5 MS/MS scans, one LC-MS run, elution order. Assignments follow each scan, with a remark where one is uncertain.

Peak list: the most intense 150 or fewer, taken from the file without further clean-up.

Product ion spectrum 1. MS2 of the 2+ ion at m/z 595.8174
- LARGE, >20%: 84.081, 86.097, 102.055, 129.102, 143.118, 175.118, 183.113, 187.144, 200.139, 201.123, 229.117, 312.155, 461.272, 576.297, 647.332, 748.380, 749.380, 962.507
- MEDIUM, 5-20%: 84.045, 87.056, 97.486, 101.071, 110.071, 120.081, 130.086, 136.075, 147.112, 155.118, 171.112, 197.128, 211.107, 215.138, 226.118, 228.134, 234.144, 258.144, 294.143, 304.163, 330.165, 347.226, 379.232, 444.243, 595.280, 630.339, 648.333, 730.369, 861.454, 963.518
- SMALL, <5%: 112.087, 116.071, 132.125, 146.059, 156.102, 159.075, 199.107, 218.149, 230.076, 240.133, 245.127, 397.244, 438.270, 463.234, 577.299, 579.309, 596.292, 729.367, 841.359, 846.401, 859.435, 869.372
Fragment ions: 147.112: y1 +K, 234.144: y2 +S, 347.226: y3 +L, 461.272: y4 +N, 576.297: y5 +N[+0.9840], 647.332: y6 +A, 748.380: y7 +T, 861.454: y8 +I, 962.507: y9 +T, 229.117: b2 +EV, 330.165: b3 +T, 730.369: b7, 129.102: y1-H2O, 130.086: y1-NH3, 444.243: y4-NH3, 211.107: b2-H2O, 312.155: b3-H2O, 102.055: a1, 201.123: a2, 187.144: TI-CO internal, 197.128: TI-H2O internal, 200.139: NL-CO internal, 215.138: TI internal, 228.134: NL internal, 230.076: N[+0.9840]N internal, 84.045: Imm-E-H2O, 84.081: Imm-K-NH3, 86.097: Imm-L/I, 87.056: Imm-N, 577.299: y5 iso1, 648.333: y6 iso1, 749.380: y7 iso1, 963.518: y9 iso1
Putative IDs:
* EVTITAN[+0.9840]NLSK	probable
* EVTITANN[+0.9840]LSK	outside chance
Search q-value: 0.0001 | Source protein: Transcription elongation factor SPT5 (SPT5, P27692) | Precursor neutral mass: 1189.620 Da

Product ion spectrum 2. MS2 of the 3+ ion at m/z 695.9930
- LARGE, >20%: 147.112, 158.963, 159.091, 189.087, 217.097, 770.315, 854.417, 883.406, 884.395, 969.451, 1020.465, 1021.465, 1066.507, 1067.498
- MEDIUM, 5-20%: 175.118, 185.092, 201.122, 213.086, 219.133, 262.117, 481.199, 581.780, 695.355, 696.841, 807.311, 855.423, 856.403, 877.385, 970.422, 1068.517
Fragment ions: 147.112: y1 +K, 854.417: y7, 969.451: y8 +D, 1066.507: y9 +P, 262.117: b2 +FN, 770.315: b6, 883.406: b7 +L, 1020.465: b8 +H, 970.422: b16^2+, 185.092: PD-CO internal, 189.087: TS internal, 213.086: PD internal, 855.423: y7 iso1, 1021.465: b8 iso1
Putative IDs:
* FNN[+0.9840]HQQLHPDTSYENIK	uncertain
* FNNHQ[+0.9840]QLHPDTSYENIK	outside chance
* FNNHQQ[+0.9840]LHPDTSYENIK	outside chance
Source protein: Arrestin-related trafficking adapter 3 (ALY2, P47029) | Precursor neutral mass: 2084.957 Da

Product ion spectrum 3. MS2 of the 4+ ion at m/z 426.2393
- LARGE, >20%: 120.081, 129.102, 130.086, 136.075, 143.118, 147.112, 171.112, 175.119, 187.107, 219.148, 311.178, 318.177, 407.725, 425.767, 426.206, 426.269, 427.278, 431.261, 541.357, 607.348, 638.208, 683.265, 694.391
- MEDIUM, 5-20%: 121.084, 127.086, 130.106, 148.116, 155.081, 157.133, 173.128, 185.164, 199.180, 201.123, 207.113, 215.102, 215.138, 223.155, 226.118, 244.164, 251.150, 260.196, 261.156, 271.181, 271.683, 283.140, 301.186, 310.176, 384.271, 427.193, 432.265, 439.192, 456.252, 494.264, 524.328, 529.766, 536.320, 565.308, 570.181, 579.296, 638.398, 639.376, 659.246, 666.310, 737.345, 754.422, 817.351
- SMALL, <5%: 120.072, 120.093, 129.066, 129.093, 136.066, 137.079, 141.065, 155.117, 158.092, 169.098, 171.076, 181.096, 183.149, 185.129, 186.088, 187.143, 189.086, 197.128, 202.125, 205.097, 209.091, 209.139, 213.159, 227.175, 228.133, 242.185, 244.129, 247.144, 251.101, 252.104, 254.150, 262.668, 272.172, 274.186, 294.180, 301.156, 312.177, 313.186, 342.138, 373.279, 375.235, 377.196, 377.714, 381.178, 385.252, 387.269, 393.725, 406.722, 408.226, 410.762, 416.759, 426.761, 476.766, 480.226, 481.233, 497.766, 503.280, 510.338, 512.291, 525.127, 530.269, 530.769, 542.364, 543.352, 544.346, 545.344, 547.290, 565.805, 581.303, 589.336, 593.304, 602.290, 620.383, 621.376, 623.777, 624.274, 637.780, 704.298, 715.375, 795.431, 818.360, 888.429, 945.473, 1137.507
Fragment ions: 147.112: y1 +K, 261.156: y2 +N, 318.177: y3 +G, 431.261: y4 +I, 544.346: y5 +L, 242.185: b2 +IK, 715.375: b6, 407.725: b7^2+ +V, 456.252: b8^2+ +P, 529.766: b9^2+ +M[+15.9949], 579.296: b10^2+ +V, 129.102: y1-H2O, 130.086: y1-NH3, 244.129: y2-NH3, 301.156: y3-NH3, 130.106: y1-H2O iso1, 148.116: y1 iso1, 408.226: b7^2+ iso1, 432.265: y4 iso1, 530.269: b9^2+ iso1, 530.769: b9^2+ iso2, 545.344: y5 iso1
Putative IDs:
* IKDSDRVPM[+15.9949]VLIGNK as its M+1 isotope	secure
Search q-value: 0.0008 | Source protein: Ras-related protein RSR1 (RSR1, P13856) | Precursor neutral mass: 1700.928 Da (M+1 peak)

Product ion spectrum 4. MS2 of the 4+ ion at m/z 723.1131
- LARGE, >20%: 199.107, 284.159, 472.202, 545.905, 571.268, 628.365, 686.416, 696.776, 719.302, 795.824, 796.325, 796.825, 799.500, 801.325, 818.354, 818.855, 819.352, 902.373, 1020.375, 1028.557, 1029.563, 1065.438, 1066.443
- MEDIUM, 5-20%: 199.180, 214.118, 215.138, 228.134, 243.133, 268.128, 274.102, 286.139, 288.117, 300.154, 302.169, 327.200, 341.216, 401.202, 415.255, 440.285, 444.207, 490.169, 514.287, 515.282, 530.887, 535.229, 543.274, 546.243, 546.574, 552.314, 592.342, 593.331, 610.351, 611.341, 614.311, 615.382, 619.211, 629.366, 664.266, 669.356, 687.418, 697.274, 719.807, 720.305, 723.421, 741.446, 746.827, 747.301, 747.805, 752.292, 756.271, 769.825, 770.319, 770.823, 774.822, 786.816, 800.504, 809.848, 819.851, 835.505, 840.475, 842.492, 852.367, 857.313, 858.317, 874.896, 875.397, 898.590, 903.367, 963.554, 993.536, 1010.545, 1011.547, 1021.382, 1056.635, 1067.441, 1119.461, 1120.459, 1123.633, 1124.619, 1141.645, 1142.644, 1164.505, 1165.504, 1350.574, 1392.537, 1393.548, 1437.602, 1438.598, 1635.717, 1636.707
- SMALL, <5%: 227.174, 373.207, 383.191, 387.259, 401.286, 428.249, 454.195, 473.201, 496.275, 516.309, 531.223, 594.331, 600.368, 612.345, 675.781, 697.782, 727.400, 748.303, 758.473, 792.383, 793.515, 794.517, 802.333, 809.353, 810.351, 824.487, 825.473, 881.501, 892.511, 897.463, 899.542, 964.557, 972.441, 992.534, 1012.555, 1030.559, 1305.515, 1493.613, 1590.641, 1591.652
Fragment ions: 897.463: y7, 1010.545: y8 +L, 993.536: y16^2+, 664.266: b6, 801.325: b7 +H, 902.373: b8 +T, 992.534: y8-H2O, 802.333: b7 iso1, 1011.547: y8 iso1, 1012.555: y8 iso2
Putative IDs:
* EGSEFNHTVDLKNYDKLILVEC[+45.9877]FK as its M+2 isotope	outside chance
Precursor neutral mass: 2888.423 Da (M+2 peak)

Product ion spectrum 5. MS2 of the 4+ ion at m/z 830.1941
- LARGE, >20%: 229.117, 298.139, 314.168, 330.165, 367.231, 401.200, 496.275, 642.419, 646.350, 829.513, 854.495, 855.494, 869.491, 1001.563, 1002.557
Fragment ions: 642.419: y6, 854.495: y8 +PD, 1001.563: y9 +F, 330.165: b3 +TVE, 401.200: b4 +A, 496.275: b5-H2O, 229.117: VE internal, 314.168: EAL internal, 855.494: y8 iso1
Putative IDs:
* TVEALVESVSAVIAHNEYFQKFPDSPLVVK as its M+1 isotope	uncertain
Precursor neutral mass: 3316.747 Da (M+1 peak)

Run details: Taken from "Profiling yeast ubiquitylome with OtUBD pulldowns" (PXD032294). The sample analysed here came from Saccharomyces cerevisiae. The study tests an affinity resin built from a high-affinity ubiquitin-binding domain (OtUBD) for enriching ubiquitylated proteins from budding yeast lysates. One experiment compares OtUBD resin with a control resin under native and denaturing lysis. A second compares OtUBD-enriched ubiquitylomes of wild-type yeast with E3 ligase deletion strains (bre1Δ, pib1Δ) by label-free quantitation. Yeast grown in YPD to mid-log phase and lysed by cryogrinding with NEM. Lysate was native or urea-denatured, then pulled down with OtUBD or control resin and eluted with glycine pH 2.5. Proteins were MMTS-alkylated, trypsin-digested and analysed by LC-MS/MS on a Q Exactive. The sample: material: whole cell lysate, affinity pulldown eluate; medium: YPD; time: mid-exponential phase. The protease here was trypsin. MS used: Q Exactive.